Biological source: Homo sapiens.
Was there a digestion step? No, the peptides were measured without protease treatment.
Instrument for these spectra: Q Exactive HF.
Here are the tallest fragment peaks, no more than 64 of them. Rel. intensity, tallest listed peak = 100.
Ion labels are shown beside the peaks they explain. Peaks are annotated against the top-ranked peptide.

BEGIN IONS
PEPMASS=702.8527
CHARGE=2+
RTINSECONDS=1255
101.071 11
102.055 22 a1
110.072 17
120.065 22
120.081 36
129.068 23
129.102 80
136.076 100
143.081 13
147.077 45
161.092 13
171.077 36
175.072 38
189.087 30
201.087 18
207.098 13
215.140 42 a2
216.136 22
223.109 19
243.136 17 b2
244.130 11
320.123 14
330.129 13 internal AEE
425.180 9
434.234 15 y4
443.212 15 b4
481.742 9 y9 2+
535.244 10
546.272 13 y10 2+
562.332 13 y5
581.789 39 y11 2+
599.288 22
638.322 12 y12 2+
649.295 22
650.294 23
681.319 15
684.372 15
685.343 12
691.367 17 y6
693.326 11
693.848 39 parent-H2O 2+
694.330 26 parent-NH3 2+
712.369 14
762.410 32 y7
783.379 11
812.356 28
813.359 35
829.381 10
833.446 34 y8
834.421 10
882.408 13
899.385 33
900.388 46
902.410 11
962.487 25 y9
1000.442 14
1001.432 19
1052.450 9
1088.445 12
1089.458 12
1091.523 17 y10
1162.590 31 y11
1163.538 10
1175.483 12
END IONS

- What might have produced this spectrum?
  EIAEEAAEKATSR
Probability: 0.99
Probably co-isolated: SSYSKQFTSSTSYNRGDST [z=3] - y1 120.065, b2 175.072, y2 207.098, y5 535.244, b6 681.319, y7 812.356, y8 899.385